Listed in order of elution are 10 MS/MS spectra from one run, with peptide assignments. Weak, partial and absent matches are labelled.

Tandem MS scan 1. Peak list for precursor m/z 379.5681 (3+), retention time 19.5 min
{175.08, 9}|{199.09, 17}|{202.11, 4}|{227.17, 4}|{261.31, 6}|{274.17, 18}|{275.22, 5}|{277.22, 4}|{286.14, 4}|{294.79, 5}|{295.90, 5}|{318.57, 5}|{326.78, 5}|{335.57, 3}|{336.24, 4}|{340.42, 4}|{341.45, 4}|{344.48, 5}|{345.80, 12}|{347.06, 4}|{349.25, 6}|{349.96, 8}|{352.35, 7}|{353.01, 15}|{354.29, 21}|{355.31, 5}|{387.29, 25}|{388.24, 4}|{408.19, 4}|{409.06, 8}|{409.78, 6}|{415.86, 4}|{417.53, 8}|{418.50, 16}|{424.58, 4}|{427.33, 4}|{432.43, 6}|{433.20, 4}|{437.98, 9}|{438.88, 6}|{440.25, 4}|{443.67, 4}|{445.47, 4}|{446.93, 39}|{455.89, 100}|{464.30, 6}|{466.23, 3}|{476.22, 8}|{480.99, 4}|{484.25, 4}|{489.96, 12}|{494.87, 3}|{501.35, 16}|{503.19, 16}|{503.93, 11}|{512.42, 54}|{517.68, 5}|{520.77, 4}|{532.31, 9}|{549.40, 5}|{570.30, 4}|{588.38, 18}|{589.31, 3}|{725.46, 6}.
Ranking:
1. LLK(+57.02)HSNIVR - 40%
2. LLKH(+57.02)SNIVR - 30%
3. other - 30%
Peak labels, assuming the first:
- 175.08: y1
- 227.17: b2
- 274.17: y2
- 294.79: y5++
- 354.29: y6-H2O++
- 387.29: y3
- 388.24: y3 isotope
- 446.93: y7-H2O++
- 455.89: y7++
- 501.35: y4
- 512.42: y8++
- 532.31: b4-NH3
- 549.40: b4
- 588.38: y5
- 589.31: y5 isotope
- 725.46: y6

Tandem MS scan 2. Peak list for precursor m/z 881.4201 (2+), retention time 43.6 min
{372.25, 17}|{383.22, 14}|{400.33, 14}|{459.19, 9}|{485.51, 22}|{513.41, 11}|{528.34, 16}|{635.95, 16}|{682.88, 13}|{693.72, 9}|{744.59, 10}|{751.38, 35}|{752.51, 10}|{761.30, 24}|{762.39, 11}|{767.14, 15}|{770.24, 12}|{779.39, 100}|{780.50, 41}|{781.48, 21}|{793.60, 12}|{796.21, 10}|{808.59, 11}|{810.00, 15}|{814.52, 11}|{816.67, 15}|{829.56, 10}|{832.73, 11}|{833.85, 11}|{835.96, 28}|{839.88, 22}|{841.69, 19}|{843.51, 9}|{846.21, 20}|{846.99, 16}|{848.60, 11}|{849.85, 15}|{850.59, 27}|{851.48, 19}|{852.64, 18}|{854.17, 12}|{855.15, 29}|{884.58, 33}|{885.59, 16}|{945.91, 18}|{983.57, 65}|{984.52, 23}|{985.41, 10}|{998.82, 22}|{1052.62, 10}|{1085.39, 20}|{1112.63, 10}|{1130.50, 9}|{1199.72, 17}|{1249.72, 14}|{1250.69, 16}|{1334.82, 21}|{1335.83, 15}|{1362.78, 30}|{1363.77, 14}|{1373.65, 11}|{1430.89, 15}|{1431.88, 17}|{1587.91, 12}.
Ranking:
1. (+27.99)-FRGSSSEVPC(+57.02)NLPQR - 85%
2. other - 15%
Elemental formula: C73H116N24O25S; Backbone bonds with an ion: 9 of 14; Residues whose order the peaks leave open: F1-R2, P9-N11, P13-Q14
Peak labels:
- 372.25: b3-NH3
- 383.22: y3-NH3
- 400.33: y3
- 459.19: b4-NH3
- 513.41: y4
- 761.30: b7-H2O
- 779.39: b7
- 780.50: b7 isotope
- 884.58: y7
- 885.59: y7 isotope
- 983.57: y8
- 984.52: y8 isotope
- 1112.63: y9
- 1199.72: y10
- 1249.72: b11
- 1362.78: b12
- 1363.77: b12 isotope
- 1373.65: y12
- 1430.89: y13
- 1587.91: b14

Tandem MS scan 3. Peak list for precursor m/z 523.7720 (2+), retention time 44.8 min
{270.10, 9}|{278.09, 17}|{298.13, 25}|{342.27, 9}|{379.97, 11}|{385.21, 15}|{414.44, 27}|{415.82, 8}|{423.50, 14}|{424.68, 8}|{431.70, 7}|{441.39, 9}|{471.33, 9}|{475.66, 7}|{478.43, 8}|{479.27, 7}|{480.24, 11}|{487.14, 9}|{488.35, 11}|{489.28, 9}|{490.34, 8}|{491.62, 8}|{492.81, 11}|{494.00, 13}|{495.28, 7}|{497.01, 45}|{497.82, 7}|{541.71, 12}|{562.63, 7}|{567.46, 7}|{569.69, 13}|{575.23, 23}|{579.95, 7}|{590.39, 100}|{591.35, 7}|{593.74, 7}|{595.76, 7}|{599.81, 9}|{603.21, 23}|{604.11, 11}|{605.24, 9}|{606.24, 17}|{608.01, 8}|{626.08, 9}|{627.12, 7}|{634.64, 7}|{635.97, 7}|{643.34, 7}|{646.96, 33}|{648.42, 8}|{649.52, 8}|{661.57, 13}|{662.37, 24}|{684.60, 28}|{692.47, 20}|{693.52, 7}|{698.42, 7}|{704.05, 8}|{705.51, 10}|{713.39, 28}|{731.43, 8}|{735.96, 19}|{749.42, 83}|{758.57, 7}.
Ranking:
1. (+27.99)-GLVSSDELAK - 35%
2. other - 65%
Peak labels:
- 270.10: a3
- 298.13: b3
- 385.21: b4
- 575.23: y5
- 662.37: y6
- 749.42: y7

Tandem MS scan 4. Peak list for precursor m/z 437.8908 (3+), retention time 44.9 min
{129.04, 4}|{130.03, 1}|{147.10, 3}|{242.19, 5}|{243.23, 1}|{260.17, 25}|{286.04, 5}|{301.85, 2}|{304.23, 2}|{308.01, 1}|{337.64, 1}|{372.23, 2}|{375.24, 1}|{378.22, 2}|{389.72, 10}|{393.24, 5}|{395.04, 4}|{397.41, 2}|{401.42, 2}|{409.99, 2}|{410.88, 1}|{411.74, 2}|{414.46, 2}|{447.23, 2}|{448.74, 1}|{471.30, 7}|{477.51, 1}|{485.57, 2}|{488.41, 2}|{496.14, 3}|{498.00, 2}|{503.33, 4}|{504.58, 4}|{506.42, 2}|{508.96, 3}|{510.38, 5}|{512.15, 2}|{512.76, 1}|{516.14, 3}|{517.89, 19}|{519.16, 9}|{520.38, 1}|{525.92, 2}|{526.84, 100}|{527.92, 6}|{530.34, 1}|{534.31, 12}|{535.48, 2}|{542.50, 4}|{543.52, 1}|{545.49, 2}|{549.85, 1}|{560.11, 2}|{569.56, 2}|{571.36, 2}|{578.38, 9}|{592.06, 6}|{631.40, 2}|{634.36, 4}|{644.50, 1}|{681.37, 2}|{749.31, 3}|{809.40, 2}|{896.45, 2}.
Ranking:
1. (+27.99)-KFDDFQKDLK - 85%
2. other - 15%
Elemental formula: C60H90N14O19; Backbone bonds with an ion: 6 of 9; Residues whose order the peaks leave open: F2-D4, K7-D8
Peak labels:
- 147.10: y1
- 242.19: y2-H2O
- 260.17: y2
- 389.72: y6++
- 503.33: y4
- 516.14: b4-H2O
- 517.89: b8-H2O++
- 526.84: b8++
- 534.31: b4
- 535.48: b4 isotope
- 578.38: y9++
- 631.40: y5
- 681.37: b5
- 809.40: b6

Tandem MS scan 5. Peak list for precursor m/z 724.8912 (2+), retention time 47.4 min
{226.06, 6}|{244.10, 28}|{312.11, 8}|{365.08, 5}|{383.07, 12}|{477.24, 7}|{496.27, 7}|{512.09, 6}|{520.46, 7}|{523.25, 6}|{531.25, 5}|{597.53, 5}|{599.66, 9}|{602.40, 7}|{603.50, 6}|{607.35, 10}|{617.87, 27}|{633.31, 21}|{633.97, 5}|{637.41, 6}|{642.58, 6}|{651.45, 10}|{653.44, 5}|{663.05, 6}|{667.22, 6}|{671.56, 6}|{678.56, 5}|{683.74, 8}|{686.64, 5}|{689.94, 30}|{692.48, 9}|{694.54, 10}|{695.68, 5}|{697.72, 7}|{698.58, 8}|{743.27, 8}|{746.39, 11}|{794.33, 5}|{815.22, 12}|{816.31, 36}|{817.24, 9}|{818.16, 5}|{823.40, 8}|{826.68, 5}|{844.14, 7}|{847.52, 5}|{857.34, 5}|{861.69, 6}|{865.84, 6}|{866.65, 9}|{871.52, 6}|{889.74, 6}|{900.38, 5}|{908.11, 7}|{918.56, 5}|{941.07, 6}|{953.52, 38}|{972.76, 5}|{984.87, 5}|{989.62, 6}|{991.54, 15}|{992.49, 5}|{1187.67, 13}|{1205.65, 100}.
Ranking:
1. (+27.99)-VSPAIHITAATDPK - 70%
2. VS(+27.99)PAIHITAATDPK - 15%
3. other - 15%
Peak labels, assuming the first:
- 226.06: y2-H2O
- 244.10: y2
- 312.11: b3
- 365.08: b4-H2O
- 383.07: b4
- 477.24: y9++
- 496.27: b5
- 531.25: y5
- 602.40: y6
- 617.87: y12++
- 633.31: b6
- 746.39: b7
- 816.31: y8
- 817.24: y8 isotope
- 847.52: b8
- 900.38: b9-H2O
- 918.56: b9
- 953.52: y9
- 989.62: b10
- 1187.67: b12-H2O
- 1205.65: b12

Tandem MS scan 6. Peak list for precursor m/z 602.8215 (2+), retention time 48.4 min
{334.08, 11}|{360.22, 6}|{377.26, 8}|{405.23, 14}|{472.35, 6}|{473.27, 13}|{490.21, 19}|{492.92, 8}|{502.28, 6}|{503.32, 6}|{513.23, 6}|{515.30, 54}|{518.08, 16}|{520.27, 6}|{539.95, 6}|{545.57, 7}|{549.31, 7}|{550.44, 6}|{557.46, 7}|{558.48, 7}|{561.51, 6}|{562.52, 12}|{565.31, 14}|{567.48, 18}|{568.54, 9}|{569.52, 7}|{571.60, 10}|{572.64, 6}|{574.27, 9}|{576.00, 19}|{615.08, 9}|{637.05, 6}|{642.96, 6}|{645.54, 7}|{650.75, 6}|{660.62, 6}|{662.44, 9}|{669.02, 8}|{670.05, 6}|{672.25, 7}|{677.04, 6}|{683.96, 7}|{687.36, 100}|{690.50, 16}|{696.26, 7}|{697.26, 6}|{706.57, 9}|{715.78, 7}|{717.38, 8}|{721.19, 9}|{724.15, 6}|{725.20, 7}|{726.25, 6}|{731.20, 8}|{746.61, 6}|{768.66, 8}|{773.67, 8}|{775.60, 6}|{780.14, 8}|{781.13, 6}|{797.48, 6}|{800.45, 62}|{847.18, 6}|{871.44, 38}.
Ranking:
1. YGLALD(+57.02)PVSGR - 90%
Elemental formula: C53H85N15O17; Backbone bonds with an ion: 4 of 10; Source protein: Protein bassoon (Bsn, O88737); Position in protein: 1699-1709; Residues whose order the peaks leave open: Y1-L3, P7-R11
Peak labels:
- 334.08: b3
- 377.26: a4
- 405.23: b4
- 515.30: y5
- 672.25: b6-H2O
- 687.36: y6
- 690.50: b6
- 800.45: y7
- 871.44: y8

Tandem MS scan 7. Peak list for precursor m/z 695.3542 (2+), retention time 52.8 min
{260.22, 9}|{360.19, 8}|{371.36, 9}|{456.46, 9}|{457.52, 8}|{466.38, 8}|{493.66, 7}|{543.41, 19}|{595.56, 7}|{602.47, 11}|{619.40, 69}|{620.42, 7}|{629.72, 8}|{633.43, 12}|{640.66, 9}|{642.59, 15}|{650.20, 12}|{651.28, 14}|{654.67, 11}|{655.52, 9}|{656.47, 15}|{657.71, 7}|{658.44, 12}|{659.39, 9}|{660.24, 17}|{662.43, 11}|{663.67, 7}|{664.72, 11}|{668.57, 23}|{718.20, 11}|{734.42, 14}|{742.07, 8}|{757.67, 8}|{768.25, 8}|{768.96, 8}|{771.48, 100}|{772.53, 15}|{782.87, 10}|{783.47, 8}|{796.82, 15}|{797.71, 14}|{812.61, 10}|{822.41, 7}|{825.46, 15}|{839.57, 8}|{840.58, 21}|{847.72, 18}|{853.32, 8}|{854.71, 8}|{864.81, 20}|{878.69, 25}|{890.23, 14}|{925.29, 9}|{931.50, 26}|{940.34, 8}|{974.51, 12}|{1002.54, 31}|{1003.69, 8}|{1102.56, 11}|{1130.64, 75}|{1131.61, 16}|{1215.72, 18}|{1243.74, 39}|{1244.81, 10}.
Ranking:
1. (+27.99)-TAWRLDC(+57.02)AQLK - 80%
2. other - 20%
Peak labels:
- 260.22: y2
- 371.36: y3-NH3
- 466.38: b7++
- 543.41: b4
- 595.56: y9++
- 619.40: y5
- 620.42: y5 isotope
- 656.47: b5
- 734.42: y6
- 771.48: b6
- 772.53: b6 isotope
- 931.50: b7
- 974.51: a8
- 1002.54: b8
- 1130.64: b9
- 1131.61: b9 isotope
- 1215.72: a10
- 1243.74: b10
- 1244.81: b10 isotope

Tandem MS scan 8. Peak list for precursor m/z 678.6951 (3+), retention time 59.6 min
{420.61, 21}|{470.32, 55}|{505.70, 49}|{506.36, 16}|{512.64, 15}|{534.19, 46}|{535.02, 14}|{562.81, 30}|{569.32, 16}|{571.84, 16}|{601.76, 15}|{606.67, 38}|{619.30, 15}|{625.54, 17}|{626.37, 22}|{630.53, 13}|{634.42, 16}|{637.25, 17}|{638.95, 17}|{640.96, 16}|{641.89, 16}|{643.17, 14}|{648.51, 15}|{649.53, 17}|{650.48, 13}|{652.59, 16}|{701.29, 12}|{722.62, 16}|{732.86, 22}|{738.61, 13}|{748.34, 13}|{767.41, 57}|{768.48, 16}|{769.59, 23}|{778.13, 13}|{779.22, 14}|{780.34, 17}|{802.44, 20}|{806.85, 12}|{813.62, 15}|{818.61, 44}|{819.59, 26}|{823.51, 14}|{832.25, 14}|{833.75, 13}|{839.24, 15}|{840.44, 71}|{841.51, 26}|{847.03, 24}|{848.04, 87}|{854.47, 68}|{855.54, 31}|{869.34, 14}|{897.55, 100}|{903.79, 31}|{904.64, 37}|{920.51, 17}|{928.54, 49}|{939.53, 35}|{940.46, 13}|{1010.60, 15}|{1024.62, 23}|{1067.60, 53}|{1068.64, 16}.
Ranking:
1. (+27.99)-ELRAEAAAVAGLSTPGSLHR - 45%
2. other - 55%
Peak labels:
- 505.70: b10++
- 534.19: b11++
- 569.32: y5
- 634.42: b13++
- 767.41: y7
- 768.48: y7 isotope
- 840.44: b8
- 841.51: b8 isotope
- 854.47: y8
- 855.54: y8 isotope
- 939.53: b9
- 940.46: b9 isotope
- 1010.60: b10
- 1024.62: y10
- 1067.60: b11
- 1068.64: b11 isotope

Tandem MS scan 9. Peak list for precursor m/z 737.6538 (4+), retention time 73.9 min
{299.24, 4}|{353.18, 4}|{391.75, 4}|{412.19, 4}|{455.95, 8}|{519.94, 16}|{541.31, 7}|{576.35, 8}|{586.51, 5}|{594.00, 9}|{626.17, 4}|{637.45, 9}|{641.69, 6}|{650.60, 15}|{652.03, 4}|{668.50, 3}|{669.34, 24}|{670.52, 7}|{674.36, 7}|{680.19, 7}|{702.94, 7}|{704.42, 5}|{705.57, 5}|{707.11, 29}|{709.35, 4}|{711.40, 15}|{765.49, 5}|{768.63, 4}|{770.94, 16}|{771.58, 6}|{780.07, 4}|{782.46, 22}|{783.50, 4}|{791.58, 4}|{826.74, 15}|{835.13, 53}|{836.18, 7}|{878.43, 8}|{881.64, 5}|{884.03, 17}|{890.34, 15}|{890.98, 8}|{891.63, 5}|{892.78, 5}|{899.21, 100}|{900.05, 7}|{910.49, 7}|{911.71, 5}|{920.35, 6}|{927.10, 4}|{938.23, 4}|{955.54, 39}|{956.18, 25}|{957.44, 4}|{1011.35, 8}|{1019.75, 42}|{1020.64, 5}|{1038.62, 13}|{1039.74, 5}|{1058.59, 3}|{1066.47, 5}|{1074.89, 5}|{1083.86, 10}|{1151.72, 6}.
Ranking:
1. (+57.02)-LQLEQIQQLQQQLQLQLEEQKQR - 70%
2. other - 30%
Peak labels:
- 299.24: b2
- 412.19: b3
- 455.95: b7++
- 519.94: b8++
- 594.00: y14-H2O+++ or y14-NH3+++
- 637.45: y15+++
- 650.60: y10++
- 669.34: b5
- 670.52: b5 isotope
- 704.42: b11++
- 707.11: y11++
- 765.49: b6-NH3
- 770.94: y12++
- 782.46: b6
- 783.50: b6 isotope
- 835.13: y13++
- 884.03: y21+++
- 890.34: y14-H2O++ or y14-NH3++
- 899.21: y14++
- 910.49: b7
- 955.54: y15++
- 1019.75: y16++
- 1038.62: b8
- 1039.74: b8 isotope
- 1058.59: y8
- 1083.86: y17++
- 1151.72: b9

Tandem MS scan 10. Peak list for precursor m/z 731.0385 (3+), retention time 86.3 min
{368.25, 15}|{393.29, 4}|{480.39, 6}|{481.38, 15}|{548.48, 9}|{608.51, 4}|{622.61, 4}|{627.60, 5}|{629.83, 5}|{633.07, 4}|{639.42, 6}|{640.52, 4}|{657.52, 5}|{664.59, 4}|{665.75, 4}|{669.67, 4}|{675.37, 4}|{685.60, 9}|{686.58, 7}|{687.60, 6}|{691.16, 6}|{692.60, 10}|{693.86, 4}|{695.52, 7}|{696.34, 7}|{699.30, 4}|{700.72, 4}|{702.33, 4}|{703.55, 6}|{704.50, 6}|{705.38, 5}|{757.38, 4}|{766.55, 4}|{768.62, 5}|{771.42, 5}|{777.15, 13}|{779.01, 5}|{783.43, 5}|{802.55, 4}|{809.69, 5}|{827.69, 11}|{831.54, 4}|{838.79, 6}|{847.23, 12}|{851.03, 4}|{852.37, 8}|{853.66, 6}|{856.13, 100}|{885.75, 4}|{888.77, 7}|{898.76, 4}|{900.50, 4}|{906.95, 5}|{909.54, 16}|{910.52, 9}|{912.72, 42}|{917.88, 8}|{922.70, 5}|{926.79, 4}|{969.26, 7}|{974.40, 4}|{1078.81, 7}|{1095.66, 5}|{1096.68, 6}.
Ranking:
1. (+27.99)-ILLLGTAVESAWGDEQSAFR - 85%
2. other - 15%
Elemental formula: C98H151N25O32; Backbone bonds with an ion: 10 of 19; Residues whose order the peaks leave open: I1-L3, A7-V8, E9-A11, D14-Q16, A18-R20
Peak labels:
- 368.25: b3
- 393.29: y3
- 480.39: y4
- 481.38: b4
- 548.48: y9++
- 639.42: b6
- 777.15: y14++
- 809.69: b8
- 827.69: y15++
- 852.37: y7
- 856.13: y16++
- 909.54: y8
- 910.52: y8 isotope
- 912.72: y17++
- 1096.68: b11

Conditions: Species in the dataset: Mus musculus and Rattus norvegicus. The digest was prepared with trypsin. Fragment masses are of low resolution, good to about 0.5 m/z.